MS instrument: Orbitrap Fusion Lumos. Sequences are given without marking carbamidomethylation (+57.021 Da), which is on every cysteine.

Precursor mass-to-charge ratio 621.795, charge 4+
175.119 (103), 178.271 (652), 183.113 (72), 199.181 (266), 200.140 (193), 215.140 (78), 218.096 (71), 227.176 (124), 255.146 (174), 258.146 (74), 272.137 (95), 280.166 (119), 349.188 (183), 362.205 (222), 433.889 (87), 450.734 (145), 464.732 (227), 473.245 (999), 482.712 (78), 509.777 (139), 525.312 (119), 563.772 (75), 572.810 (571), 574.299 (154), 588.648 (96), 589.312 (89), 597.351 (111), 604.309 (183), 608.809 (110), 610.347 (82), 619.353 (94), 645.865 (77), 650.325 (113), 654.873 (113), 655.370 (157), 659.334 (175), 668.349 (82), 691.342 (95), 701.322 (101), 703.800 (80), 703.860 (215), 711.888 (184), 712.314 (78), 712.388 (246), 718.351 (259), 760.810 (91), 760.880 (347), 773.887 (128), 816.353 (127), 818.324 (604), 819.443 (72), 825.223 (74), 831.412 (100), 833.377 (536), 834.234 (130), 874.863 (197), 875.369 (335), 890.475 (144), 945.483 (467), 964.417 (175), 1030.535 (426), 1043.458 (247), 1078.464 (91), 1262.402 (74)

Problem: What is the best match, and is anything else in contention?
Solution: RDKKS(ph)PLIESTANMDNNQSQK 0.99

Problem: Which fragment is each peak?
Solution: 199.181 int. LI-CO; 227.176 int. LI; 258.146 y2-NH3; 272.137 b2; 362.205 y3; 482.712 y8²⁺; 509.777 b8²⁺; 525.312 b9-H3PO4²⁺; 574.299 b9²⁺; 597.351 b5-H3PO4; 604.309 y5; 608.809 b10-H2O²⁺; 619.353 b11-H3PO4²⁺; 654.873 b12-H3PO4²⁺; 655.370 b12-H3PO4²⁺+i; 659.334 b11-H2O²⁺; 701.322 y6-NH3; 703.860 b12²⁺; 711.888 b13-H3PO4²⁺; 712.388 b13-H3PO4²⁺+i; 718.351 y6; 760.880 b13²⁺; 816.353 y7-NH3; 833.377 y7; 964.417 y8; 1078.464 y9